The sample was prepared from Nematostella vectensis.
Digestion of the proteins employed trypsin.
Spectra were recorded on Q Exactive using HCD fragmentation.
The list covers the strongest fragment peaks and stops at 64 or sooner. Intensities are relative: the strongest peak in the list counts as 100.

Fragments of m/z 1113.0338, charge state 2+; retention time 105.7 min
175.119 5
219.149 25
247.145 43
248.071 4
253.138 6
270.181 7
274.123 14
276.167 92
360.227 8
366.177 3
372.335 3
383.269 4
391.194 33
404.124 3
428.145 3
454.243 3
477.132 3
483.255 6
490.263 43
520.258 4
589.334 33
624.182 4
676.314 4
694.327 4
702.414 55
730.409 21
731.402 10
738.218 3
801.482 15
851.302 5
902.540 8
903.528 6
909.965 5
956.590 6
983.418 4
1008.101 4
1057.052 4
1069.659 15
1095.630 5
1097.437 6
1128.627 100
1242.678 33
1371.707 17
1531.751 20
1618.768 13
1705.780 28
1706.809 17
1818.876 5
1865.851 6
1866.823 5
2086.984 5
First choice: FVLC(+57.02)SSC(+57.02)ENPETVLVVDTR, probability 0.99
PTMs: carbamidomethylation on C4 and carbamidomethylation on C7 | Elemental formula: C94H153N25O33S2 | Monoisotopic mass: 2224.0504 Da | Matched intensity: 79% | Backbone bonds with an ion: 16 of 18 | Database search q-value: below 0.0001 | Protein: Eukaryotic translation initiation factor 5 (NEMVEDRAFT_v1g99103, A7RZU8) | Position in protein: 97-115 | Taxon: Nematostella vectensis
Fragment ions:
  175.119 y1+
  219.149 a2+
  247.145 b2+
  248.071 internal C(+57.02)S
  274.123 internal LC(+57.02)
  276.167 y2+
  360.227 b3+
  391.194 y3+
  404.124 internal C(+57.02)EN
  490.263 y4+
  520.258 b4+
  589.334 y5+
  676.314 b6-H2O+
  694.327 b6+
  702.414 y6+
  801.482 y7+
  902.540 y8+
  1097.437 b9+
  1128.627 y10+
  1242.678 y11+
  1371.707 y12+
  1531.751 y13+
  1618.768 y14+
  1705.780 y15+
  1865.851 y16+